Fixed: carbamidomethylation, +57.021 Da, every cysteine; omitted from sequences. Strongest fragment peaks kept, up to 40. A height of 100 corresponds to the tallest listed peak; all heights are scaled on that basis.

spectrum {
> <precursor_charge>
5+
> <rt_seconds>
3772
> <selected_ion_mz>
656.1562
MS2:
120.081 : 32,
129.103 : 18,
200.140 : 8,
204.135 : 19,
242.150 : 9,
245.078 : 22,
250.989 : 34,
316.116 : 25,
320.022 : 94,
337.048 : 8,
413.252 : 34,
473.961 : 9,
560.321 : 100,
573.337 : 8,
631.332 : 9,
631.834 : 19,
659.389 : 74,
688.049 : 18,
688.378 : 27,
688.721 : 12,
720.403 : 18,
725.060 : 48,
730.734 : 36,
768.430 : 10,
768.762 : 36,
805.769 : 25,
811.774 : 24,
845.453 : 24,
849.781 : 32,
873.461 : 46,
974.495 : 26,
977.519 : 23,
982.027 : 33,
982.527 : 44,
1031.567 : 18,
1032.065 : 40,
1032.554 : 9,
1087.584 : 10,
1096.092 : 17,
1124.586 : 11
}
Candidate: KAGGVFVADEIQVGFGRVGKHFWAFQLQGK
Estimated probability: 0.99
Lower-ranked matches: none in contention
PTMs: none
Formula: C154H230N42O38
Organism: Homo sapiens
Residues whose order the peaks leave open: K1-A2, G3-V5, G14-K20, W23-A24, Q26-L27, G29-K30
Assignments:
  204.14 y(2)
  573.34 y(5)
  720.40 y(6)
  977.52 y(8)
  1124.59 y(9)
  631.33 y(10)++
  982.03 y(17)++
  1031.57 y(18)++
  688.05 y(18)+++
  730.73 y(19)+++
  768.43 y(20)+++
  849.78 y(22)+++
  873.46 y(23)+++
  200.14 b(2)
  413.25 b(5)
  560.32 b(6)
  659.39 b(7)
  845.45 b(9)
  974.50 b(10)
  1087.58 b(11)
  982.53 b(27)+++
  129.10 y(1)-H2O
  242.15 IQ internal
  245.08 DE internal
  316.12 ADE internal
  120.08 Imm-F
  688.38 y(18)+++ iso1
  1032.07 y(18)++ iso1

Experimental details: The origin of the sample is Homo sapiens. Proteins were subjected to digestion with trypsin. The experiment used HCD for fragmentation.